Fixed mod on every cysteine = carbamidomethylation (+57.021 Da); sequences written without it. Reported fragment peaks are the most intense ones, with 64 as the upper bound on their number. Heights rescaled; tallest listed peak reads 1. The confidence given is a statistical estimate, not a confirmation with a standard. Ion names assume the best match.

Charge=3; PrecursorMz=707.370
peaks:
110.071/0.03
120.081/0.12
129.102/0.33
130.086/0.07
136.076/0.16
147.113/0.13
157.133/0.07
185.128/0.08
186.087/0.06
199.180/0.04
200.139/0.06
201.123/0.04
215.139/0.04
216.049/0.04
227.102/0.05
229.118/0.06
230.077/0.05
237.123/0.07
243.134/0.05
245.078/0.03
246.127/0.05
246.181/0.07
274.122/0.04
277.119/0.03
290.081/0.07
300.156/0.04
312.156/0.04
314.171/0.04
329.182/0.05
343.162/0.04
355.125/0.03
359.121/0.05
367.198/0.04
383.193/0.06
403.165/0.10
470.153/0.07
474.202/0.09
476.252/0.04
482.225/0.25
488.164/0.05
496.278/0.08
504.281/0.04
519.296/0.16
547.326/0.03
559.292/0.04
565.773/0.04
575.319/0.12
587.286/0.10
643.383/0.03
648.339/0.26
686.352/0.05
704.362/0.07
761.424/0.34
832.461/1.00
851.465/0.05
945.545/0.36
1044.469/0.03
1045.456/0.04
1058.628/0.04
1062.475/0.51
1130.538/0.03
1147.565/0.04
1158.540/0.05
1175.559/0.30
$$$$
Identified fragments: 147.113 y1, 246.181 y2, 519.296 y4, 648.339 y5, 761.424 y6, 832.461 y7, 945.545 y8, 1058.628 y9, 200.139 b2, 329.182 b3, 476.252 b4, 575.319 b5, 704.362 b6, 1062.475 b9, 1175.559 b10, 129.102 y1-H2O, 130.086 y1-NH3, 312.156 b3-NH3, 686.352 b6-H2O, 1044.469 b9-H2O, 1045.456 b9-NH3, 1158.540 b10-NH3, 547.326 a5, 1147.565 a10, 157.133 internal-IA-CO, 185.128 internal-IA, 201.123 internal-VE-CO, 215.139 internal-LE-CO, 229.118 internal-VE, 230.077 internal-ND, 243.134 internal-LE, 246.127 internal-CI-CO, 274.122 internal-CI, 277.119 internal-EF, 290.081 internal-EC, 314.171 internal-ALE, 343.162 internal-NDL, 359.121 internal-END, 403.165 internal-LEC, 474.202 internal-ALEC, 488.164 internal-EEND, 504.281 internal-KEFV, 120.081 immonium F
Suggested sequence: AKEFVEENDLIALECIVK, secure, 99%
Mods: only the fixed ones
Elemental formula: C94H154N22O31S
Calculated monoisotopic mass: 2119.0871 Da
Bonds covered: 13 of 17
Order not shown by the fragments: A1-K2, E7-D9, C15-I16

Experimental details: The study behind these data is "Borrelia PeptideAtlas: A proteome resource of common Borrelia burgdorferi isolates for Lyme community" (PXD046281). Source organism: Borreliella burgdorferi. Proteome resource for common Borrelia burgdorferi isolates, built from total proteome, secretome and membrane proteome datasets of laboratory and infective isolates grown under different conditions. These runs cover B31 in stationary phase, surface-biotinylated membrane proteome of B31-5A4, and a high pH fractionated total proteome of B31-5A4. Sample conditions: run type: fraction series; strain: B31-5A4; extract: total proteome, high pH reversed-phase fractionation; fraction: fraction 1.